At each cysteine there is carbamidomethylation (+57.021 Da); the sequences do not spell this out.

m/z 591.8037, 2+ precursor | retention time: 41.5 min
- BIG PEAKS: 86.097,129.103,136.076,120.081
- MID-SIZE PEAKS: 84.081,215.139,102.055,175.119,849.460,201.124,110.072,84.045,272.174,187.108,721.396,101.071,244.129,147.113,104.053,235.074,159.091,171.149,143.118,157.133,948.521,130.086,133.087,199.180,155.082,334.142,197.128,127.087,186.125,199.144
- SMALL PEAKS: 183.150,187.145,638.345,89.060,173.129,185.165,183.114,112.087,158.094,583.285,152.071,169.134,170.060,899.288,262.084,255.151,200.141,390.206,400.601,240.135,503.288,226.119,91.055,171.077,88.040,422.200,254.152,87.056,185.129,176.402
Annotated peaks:
175.119: y1
390.206: y4
503.288: y5
721.396: y7
849.460: y8
948.521: y9
235.074: b2
334.142: b3
158.094: y1-NH3
171.077: b2-CH4SO
583.285: parent-NH3^2
84.045: immonium Q-NH3
86.097: immonium L/I
101.071: immonium Q
104.053: immonium M
112.087: immonium R-NH3
120.081: immonium F
Possible sequences:
1. M[Oxidation]SVQAFLAGSR (0.99)
Monoisotopic mass: 1181.5863 Da
Mass error: +5.5 ppm
Share of listed intensity explained: 40%
Backbone bonds with an ion: 6 of 10
Protein match: Methionyl-tRNA formyltransferase (fmt, B0MGA1)
Position in protein: 301-311
Organism: Anaerostipes caccae
Order taken from the database: M1-S2, A5-F6, A8-S10

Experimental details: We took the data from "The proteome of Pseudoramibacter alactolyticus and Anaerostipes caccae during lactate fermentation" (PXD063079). The study's record names Anaerostipes caccae and Pseudoramibacter alactolyticus. The sample: material: cells; time: mid-exponential phase. Proteins were subjected to digestion with trypsin. MS/MS on Q Exactive, fragmentation by HCD.